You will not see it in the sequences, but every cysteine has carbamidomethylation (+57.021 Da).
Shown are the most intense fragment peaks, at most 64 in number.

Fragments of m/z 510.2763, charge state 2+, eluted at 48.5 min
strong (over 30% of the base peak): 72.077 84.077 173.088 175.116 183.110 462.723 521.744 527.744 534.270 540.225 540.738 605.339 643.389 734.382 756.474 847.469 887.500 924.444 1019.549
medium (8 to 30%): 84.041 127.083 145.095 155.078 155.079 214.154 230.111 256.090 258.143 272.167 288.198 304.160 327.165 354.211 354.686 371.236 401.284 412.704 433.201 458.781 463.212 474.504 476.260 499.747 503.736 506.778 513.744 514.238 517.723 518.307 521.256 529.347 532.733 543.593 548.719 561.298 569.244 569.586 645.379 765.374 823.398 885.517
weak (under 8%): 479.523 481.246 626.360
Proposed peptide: TAIESFPVR (prob. 99%)
Modified residues: none
Formula: C46H74N12O14
Error: -6.6 ppm
Cleavages seen: 6 of 8
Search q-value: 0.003
Neutral mass: 1018.538 Da
Order not shown by the fragments: T1-A2, P7-V8
Labelled peaks: 145.095 a2; 155.079 b2-H2O; 175.116 y1; 354.211 y3-NH3; 371.236 y3; 518.307 y4; 605.339 y5; 734.382 y6; 847.469 y7; 1019.549 parent

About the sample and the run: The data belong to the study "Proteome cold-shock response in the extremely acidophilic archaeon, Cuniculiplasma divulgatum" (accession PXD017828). Organism: Cuniculiplasma divulgatum. Conditions of this sample: strain: S5 (JCM 30642T); material: cells; medium: modified DSMZ medium 88. The proteins underwent trypsin digestion.